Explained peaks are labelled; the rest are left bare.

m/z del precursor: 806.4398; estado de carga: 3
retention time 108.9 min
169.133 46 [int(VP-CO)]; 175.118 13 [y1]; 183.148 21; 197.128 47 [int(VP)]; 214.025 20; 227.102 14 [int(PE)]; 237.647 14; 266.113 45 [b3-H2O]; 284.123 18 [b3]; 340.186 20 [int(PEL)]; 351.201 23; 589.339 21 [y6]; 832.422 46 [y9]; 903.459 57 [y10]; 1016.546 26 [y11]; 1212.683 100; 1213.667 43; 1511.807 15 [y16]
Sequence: EGPLGPELLAEVPVIAGADAASGKR (prob. 90%)
Mods: none
Chemical formula: C106H177N29O35
Calculated mass: 2416.2962 Da
Share of listed intensity explained: 62%
Bond coverage: 7 of 24
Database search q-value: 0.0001
Precursor neutral mass: 2416.298 Da
Residues the ladder does not order: E1-P3, L4-L9, A10-V14, G17-D19, A20-K24

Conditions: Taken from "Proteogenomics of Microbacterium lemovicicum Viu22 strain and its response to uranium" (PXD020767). Species: Microbacterium sp. LEw-1055. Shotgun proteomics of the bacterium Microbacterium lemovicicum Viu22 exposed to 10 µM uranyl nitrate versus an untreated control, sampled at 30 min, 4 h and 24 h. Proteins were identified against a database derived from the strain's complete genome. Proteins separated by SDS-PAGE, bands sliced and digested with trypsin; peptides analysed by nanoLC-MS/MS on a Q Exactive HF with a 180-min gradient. Protease: trypsin. Acquisition was done on Q Exactive HF.